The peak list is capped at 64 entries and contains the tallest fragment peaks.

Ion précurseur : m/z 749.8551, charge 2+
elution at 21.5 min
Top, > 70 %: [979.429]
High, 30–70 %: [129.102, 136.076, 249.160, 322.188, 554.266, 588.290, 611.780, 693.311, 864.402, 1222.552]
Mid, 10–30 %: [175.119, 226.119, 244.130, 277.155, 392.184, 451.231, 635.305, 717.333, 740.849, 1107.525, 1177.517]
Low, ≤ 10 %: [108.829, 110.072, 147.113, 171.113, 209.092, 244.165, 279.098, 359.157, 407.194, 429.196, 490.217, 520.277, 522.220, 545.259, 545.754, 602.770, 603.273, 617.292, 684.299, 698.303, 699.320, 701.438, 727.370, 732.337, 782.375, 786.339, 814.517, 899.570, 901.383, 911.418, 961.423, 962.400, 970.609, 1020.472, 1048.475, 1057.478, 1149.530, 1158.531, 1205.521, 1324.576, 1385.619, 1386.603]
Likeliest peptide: LYDKDFEHEFR
Conf.: 99%
PTMs: none
Calculated monoisotopic mass: 1497.6888 Da
Error: +4.5 ppm
Explained intensity: 88%
Bond coverage: 10 of 10
Protein match: Precorrin-4 C11-methyltransferase (cbiF, Q6LWP7)
Residues: 240-250
Protein's organism: Methanococcus maripaludis
Neutral mass: 1497.696 Da
Order taken from the database: none
Interpreted peaks: 110.072 immonium H, 136.076 immonium Y, 175.119 y1, 244.130 int(DK), 249.160 a2, 277.155 b2, 279.098 int(YD), 322.188 y2, 359.157 int(DKD), 392.184 b3, 407.194 int(YDK), 451.231 y3, 490.217 y7++, 520.277 b4, 522.220 int(YDKD), 545.259 y8-H2O++, 545.754 y8-NH3++, 554.266 y8++, 588.290 y4, 602.770 y9-H2O++, 603.273 y9-H2O++ isotope, 611.780 y9++, 617.292 b5-H2O, 635.305 b5, 684.299 y10-H2O++, 693.311 y10++, 699.320 y5-H2O, 717.333 y5, 740.849 prec-H2O++, 782.375 b6, 864.402 y6, 911.418 b7, 961.423 y7-H2O, 962.400 y7-NH3, 979.429 y7, 1048.475 b8, 1107.525 y8, 1149.530 a9, 1177.517 b9, 1205.521 y9-NH3, 1222.552 y9, 1324.576 b10, 1385.619 y10

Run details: Species listed for the study: Nitratidesulfovibrio vulgaris str. Hildenborough and Methanococcus maripaludis S2. Experimental condition: treatment: monoculture; material: whole cells; medium: CCMA medium, anaerobic, 37 °C; time: stationary phase. Peptides were generated by digestion with trypsin. Mass spectrometer Orbitrap Exploris 480, fragmentation HCD.